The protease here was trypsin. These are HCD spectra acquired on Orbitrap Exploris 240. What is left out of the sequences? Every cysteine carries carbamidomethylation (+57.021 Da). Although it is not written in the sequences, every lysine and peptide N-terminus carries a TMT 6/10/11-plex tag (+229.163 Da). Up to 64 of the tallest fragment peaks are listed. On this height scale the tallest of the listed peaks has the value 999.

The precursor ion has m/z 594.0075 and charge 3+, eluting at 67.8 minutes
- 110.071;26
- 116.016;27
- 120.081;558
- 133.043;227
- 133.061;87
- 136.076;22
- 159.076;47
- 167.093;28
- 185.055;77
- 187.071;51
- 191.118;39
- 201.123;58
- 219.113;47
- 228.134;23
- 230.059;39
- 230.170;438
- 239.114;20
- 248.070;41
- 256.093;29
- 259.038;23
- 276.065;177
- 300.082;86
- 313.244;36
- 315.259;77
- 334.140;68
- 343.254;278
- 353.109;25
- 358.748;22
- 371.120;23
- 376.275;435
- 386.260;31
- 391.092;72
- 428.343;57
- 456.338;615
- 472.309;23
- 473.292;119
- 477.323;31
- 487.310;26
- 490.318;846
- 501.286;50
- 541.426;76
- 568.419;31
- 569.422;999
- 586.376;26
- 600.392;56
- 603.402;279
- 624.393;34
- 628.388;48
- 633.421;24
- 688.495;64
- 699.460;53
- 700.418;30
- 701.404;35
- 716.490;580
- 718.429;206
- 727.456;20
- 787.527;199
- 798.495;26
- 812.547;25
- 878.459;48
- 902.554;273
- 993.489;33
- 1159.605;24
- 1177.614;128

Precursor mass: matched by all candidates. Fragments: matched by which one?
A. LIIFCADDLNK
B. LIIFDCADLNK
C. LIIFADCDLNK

C (LIIFADCDLNK).

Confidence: 0.99
Fragment assignments: 569.422 [b3], 490.318 [y2], 456.338 [b2], 716.490 [b4], 120.081 [immonium F], 230.170 [tag ion], 376.275 [y1], 603.402 [y3], 343.254 [b1], 902.554 [b6], 133.043 [immonium C(cam)], 718.429 [y4], 787.527 [b5], 276.065 [int. DC], 1177.614 [b8], 473.292 [y2-NH3], 315.259 [a1], 541.426 [a3], 391.092 [int. DCD], 334.140 [int. FAD], 688.495 [a4], 428.343 [a2], 187.071 [int. AD], 878.459 [y5], 219.113 [int. FA], 159.076 [int. AD-CO], 248.070 [int. DC-CO], 191.118 [int. FA-CO], 701.404 [y4-NH3], 993.489 [y6], 700.418 [y4-H2O], 586.376 [y3-NH3], 1159.605 [b8-H2O], 472.309 [y2-H2O], 228.134 [int. LN]